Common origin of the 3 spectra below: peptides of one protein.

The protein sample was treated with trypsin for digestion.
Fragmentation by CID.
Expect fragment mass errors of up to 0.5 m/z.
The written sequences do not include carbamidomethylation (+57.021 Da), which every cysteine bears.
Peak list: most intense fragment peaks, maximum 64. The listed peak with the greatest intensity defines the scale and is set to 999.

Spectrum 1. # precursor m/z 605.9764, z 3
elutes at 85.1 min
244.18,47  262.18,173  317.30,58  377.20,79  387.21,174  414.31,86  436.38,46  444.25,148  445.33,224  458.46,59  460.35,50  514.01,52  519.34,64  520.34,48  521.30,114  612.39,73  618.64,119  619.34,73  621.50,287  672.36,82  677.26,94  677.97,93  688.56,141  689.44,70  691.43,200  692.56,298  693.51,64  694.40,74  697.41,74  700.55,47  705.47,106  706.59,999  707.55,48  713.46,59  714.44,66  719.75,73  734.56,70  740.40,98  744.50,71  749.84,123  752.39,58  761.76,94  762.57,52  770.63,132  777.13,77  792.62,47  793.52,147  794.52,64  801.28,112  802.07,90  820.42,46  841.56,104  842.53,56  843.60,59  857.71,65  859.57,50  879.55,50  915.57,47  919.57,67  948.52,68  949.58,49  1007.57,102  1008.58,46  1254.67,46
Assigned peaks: 317.30 y3 +AAR | 445.33 y4 +Q | 691.43 y6 +FV | 879.55 y8 +ST | 1007.57 y9 +Q | 621.50 y11++ +HP | 706.59 y13++ +GL | 770.63 y14++ +Q | 387.21 b3-H2O | 444.25 b4-H2O | 694.40 b6-H2O | 919.57 b8-H2O | 1254.67 b11-H2O | 377.20 a3 | 1008.58 y9 13C
Peptide matches:
1) EFQGLHPQSTFVQAAR, probability 0.99

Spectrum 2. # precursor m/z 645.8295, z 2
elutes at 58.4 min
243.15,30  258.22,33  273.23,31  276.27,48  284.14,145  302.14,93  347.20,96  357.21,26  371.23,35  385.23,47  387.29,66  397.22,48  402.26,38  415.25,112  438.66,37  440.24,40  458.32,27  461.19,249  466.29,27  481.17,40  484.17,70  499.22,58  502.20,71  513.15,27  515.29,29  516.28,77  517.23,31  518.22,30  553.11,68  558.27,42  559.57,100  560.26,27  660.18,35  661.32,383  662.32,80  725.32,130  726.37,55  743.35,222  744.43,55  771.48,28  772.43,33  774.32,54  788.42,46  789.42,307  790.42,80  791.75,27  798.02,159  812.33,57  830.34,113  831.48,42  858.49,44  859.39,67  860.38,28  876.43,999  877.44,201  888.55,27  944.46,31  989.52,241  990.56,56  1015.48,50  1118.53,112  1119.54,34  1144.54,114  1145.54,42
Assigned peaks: 276.27 y2 +EK | 347.20 y3 +A | 461.19 y4 +N | 661.32 y6 +IS | 789.42 y7 +Q | 876.43 y8 +S | 989.52 y9 +I | 1118.53 y10 +E | 302.14 b3 +ATE | 415.25 b4 +I | 502.20 b5 +S | 743.35 b7 +QI | 830.34 b8 +S | 944.46 b9 +N | 1015.48 b10 +A | 1144.54 b11 +E | 258.22 y2-H2O | 771.48 y7-H2O | 772.43 y7-NH3 | 858.49 y8-H2O | 859.39 y8-NH3 | 284.14 b3-H2O | 397.22 b4-H2O | 484.17 b5-H2O | 725.32 b7-H2O | 812.33 b8-H2O | 387.29 a4 | 662.32 y6 13C | 744.43 b7 13C | 790.42 y7 13C | 831.48 b8 13C | 860.38 y8-NH3 13C | 877.44 y8 13C | 990.56 y9 13C | 1119.54 y10 13C | 1145.54 b11 13C
Peptide matches:
1) ATEISQISNAEK, probability 0.99

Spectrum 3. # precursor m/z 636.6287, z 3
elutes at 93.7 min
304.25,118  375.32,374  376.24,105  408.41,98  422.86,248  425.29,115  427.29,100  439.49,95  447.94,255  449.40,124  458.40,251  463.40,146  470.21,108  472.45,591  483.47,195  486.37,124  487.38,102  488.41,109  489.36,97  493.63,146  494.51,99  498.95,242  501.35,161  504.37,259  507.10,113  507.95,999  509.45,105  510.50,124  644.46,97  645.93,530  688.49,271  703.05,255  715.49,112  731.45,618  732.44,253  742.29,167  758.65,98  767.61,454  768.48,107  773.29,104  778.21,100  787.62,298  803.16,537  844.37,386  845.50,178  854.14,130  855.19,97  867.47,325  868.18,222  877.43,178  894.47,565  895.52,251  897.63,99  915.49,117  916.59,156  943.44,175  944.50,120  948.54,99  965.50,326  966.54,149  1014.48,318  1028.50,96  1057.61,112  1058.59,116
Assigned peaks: 304.25 y2 +ER | 375.32 y3 +A | 504.37 y4 +E | 731.45 y6 +LN | 894.47 y7 +Y | 447.94 y7++ | 965.50 y8 +A | 483.47 y8++ | 773.29 b6 | 844.37 b7 +A | 422.86 b7++ | 943.44 b8 +V | 472.45 b8++ | 1014.48 b9 +A | 507.95 b9++ | 645.93 b11++ +YL | 703.05 b12++ +N | 767.61 b13++ +E | 803.16 b14++ +A | 867.47 b15++ +E | 877.43 y7-NH3 | 463.40 b8-H2O++ | 498.95 b9-H2O++ | 376.24 y3 13C | 732.44 y6 13C | 845.50 b7 13C | 895.52 y7 13C | 944.50 b8 13C | 966.54 y8 13C
Peptide matches:
1) QDREDEAVAYLNEAER, probability 0.99

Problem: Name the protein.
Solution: Uncharacterized protein (Bd3761, Q6MH04, Bdellovibrio bacteriovorus).

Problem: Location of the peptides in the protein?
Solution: ATEISQISNAEK (32-43), EFQGLHPQSTFVQAAR (59-74), QDREDEAVAYLNEAER (163-178).

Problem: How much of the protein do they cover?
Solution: The coverage comes to 44 of 370 residues, or 12%.